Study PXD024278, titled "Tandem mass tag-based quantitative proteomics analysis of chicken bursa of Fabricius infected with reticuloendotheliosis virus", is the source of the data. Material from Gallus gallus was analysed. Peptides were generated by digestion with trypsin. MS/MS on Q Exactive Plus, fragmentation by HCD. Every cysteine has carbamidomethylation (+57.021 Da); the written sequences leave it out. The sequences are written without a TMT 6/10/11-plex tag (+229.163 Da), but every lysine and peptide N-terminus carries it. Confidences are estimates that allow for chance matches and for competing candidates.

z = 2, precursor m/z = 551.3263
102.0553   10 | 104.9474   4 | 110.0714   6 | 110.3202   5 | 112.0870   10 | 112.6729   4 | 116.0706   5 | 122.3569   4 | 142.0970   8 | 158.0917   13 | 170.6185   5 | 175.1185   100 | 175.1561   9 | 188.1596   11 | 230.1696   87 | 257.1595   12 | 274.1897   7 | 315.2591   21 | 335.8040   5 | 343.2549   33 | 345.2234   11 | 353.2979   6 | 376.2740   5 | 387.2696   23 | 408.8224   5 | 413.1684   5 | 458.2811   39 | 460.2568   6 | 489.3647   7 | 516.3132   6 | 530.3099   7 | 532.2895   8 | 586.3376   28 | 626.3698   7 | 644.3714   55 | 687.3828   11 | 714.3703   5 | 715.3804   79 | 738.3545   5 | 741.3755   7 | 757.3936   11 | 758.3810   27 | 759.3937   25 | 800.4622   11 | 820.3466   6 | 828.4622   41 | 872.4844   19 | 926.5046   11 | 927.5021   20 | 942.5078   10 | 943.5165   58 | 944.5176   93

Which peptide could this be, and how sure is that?
LDQEIVR
Confidence in the match: 0.99

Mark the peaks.
175.1185 y1
274.1897 y2
387.2696 y3
516.3132 y4
644.3714 y5
759.3937 y6
343.2549 b1
458.2811 b2
586.3376 b3
715.3804 b4
828.4622 b5
158.0917 y1-NH3
257.1595 y2-NH3
315.2591 a1
687.3828 a4
102.0553 E immonium
112.0870 R-NH3 immonium
230.1696 tag ion

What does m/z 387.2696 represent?
m/z 387.2696 is labelled y3, which refers to the last 3 residues (IVR), charge 1+.